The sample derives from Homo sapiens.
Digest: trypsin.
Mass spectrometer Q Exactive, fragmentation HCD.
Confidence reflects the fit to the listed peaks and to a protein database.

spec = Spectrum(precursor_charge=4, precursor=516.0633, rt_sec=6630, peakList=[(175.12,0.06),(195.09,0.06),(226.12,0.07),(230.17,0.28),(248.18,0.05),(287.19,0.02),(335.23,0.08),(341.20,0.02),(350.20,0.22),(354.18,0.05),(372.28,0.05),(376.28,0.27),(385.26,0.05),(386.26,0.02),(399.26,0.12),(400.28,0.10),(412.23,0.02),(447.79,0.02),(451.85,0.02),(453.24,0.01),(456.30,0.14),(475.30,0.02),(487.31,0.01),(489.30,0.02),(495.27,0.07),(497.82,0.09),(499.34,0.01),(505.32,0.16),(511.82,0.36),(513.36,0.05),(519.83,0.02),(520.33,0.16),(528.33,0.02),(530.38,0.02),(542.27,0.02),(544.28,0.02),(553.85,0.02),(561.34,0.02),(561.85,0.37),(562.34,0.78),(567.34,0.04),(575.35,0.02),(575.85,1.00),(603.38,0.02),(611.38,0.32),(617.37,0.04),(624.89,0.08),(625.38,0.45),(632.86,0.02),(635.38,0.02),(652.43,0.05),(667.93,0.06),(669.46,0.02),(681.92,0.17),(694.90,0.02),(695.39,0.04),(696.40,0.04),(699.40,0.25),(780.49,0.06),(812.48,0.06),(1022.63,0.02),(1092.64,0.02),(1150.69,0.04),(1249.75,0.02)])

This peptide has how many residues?
Its length is 14 residues.

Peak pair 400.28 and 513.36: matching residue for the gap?
The match is leucine or isoleucine (L/I): gap 113.08, residue mass 113.08.

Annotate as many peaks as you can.
int(HG) (195.09); int(QP) (226.12); tag ion (230.17); b1 (287.19); b4(2+) (335.23); y4-H2O(2+) (341.20); y4(2+) (350.20); int(QPQ) (354.18); a2 (372.28); y1 (376.28); b5(2+) (399.26); b2 (400.28); b6(2+) (447.79); int(PQQV) (453.24); y2-H2O (487.31); y2 (505.32); b7(2+) (511.82); b3 (513.36); y3 (562.34); b8-NH3(2+) (567.34); b8(2+) (575.85); b9(2+) (625.38); y9(2+) (632.86); b4-NH3 (652.43); b4 (669.46); b10(2+) (681.92); y4 (699.40); b5-NH3 (780.49); y5 (812.48); b7 (1022.63); b8 (1150.69); b9 (1249.75)

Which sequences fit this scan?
{"[TMT6plex]-GLLRQPQQVIHGEK[TMT6plex]": "99%"}

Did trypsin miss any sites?
1; cleavage was missed after R4.